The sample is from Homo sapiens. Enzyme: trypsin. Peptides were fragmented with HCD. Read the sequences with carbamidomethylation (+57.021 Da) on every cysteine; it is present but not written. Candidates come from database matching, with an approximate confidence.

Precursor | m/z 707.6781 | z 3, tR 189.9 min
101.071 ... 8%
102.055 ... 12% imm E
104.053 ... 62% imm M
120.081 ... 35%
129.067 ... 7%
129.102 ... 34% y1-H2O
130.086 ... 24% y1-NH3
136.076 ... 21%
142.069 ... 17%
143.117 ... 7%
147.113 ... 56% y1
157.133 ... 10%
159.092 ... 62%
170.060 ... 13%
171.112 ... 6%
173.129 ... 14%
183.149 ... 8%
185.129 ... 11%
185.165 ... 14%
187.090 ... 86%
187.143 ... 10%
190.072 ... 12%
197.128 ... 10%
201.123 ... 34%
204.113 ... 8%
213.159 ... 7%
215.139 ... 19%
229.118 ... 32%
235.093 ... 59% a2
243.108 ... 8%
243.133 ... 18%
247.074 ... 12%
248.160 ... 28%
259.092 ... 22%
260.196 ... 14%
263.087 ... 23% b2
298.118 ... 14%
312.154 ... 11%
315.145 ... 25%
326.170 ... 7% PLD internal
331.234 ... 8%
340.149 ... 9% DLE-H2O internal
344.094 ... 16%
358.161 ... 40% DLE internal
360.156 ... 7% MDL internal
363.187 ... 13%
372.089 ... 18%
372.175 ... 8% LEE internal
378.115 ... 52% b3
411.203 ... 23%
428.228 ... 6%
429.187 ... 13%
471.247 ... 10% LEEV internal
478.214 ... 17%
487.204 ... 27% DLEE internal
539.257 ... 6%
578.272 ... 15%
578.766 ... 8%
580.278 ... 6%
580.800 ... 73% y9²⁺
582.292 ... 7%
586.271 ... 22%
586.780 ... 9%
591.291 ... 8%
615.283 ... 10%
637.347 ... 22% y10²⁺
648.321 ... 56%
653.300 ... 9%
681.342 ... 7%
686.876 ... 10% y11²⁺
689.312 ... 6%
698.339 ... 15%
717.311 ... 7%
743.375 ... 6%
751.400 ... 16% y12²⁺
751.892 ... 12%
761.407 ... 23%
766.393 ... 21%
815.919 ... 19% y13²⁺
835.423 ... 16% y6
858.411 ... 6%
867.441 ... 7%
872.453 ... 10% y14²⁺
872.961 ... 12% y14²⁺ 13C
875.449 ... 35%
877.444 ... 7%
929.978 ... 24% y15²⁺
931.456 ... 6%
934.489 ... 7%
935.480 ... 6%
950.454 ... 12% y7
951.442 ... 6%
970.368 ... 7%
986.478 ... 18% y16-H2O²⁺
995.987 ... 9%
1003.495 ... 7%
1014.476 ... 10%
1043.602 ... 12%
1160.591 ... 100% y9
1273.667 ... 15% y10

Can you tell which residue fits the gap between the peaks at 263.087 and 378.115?
They sit 115.028 apart, and that matches aspartate (D) (residue mass 115.027).

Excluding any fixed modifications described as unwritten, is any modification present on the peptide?
None to report.

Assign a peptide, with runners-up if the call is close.
MMDLEEVIPLDCCRLVK
Probability correct: 0.99
Not ruled out: none